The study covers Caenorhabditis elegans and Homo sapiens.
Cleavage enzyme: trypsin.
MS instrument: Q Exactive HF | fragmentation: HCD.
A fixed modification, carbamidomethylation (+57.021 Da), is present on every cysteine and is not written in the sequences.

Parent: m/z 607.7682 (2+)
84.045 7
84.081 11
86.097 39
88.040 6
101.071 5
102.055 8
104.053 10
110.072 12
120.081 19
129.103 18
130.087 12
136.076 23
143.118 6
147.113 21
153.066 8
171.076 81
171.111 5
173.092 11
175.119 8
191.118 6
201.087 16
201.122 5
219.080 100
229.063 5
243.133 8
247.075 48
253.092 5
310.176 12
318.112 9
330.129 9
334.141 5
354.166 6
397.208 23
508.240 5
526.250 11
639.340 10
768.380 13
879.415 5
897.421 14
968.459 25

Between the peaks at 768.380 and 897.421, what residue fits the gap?
The step is 129.041; glutamate (E) has residue mass 129.043 and matches it.

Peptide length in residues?
It contains 10 residues.

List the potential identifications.
* DMAEELESYK, 0.99

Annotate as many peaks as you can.
| m/z | ion |
|---|---|
| 84.045 | imm(E-H2O) |
| 84.081 | imm(K-NH3) |
| 86.097 | imm(L/I) |
| 88.040 | a1 |
| 102.055 | imm(E) |
| 104.053 | imm(M) |
| 129.103 | y1-H2O |
| 130.087 | y1-NH3 |
| 136.076 | imm(Y) |
| 147.113 | y1 |
| 173.092 | int(AE-CO) |
| 201.087 | int(AE) |
| 219.080 | a2 |
| 229.063 | b2-H2O |
| 243.133 | int(EL) |
| 247.075 | b2 |
| 310.176 | y2 |
| 318.112 | b3 |
| 330.129 | int(AEE) |
| 397.208 | y3 |
| 508.240 | y4-H2O |
| 526.250 | y4 |
| 639.340 | y5 |
| 768.380 | y6 |
| 879.415 | y7-H2O |
| 897.421 | y7 |
| 968.459 | y8 |

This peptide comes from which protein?
Non-muscle myosin heavy chain II (nmy-2, Q22869, Caenorhabditis elegans), residues 1153 to 1162.

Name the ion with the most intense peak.
The annotation at m/z 219.080 is a2, which stands for the first 2 residues (DM), charge 1+, minus CO.